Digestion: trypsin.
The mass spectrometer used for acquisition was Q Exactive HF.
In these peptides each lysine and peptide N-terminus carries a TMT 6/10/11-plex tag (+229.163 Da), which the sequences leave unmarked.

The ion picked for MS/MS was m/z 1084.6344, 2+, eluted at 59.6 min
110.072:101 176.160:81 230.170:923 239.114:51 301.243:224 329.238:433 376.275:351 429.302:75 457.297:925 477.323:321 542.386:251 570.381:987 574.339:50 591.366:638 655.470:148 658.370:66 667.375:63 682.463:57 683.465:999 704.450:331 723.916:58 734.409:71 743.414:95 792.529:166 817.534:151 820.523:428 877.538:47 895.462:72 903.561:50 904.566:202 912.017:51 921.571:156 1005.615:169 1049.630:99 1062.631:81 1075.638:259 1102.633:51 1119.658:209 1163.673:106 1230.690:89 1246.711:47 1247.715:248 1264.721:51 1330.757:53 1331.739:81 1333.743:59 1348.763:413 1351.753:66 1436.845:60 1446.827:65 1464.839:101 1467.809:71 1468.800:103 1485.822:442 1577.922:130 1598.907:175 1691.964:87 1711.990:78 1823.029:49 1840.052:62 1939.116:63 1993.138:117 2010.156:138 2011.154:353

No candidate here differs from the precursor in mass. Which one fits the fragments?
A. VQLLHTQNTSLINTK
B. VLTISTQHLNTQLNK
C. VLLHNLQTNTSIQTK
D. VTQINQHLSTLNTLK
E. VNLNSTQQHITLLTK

A, which is VQLLHTQNTSLINTK.

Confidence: secure
Ion assignments:
imm. H: 110.072
tag ion: 230.170
internal HT: 239.114
a1: 301.243
b1: 329.238
y1: 376.275
a2: 429.302
b2: 457.297
y2: 477.323
a3: 542.386
b3: 570.381
y3-NH3: 574.339
y3: 591.366
a4: 655.470
b10-H2O²⁺: 667.375
b4: 683.465
y4: 704.450
b11-H2O²⁺: 723.916
y11-H2O²⁺: 734.409
y11²⁺: 743.414
a5: 792.529
y5: 817.534
b5: 820.523
b6-H2O: 903.561
y6: 904.566
y14-NH3²⁺: 912.017
b6: 921.571
y7: 1005.615
b7: 1049.630
prec-H2O²⁺: 1075.638
y8-NH3: 1102.633
y8: 1119.658
b8: 1163.673
y9-NH3: 1230.690
b9-H2O: 1246.711
y9: 1247.715
b9: 1264.721
y10-H2O: 1330.757
y10-NH3: 1331.739
b10-H2O: 1333.743
y10: 1348.763
b10: 1351.753
a11: 1436.845
b11-H2O: 1446.827
b11: 1464.839
y11-H2O: 1467.809
y11-NH3: 1468.800
y11: 1485.822
b12: 1577.922
y12: 1598.907
b13: 1691.964
y13: 1711.990
y14-NH3: 1823.029
y14: 1840.052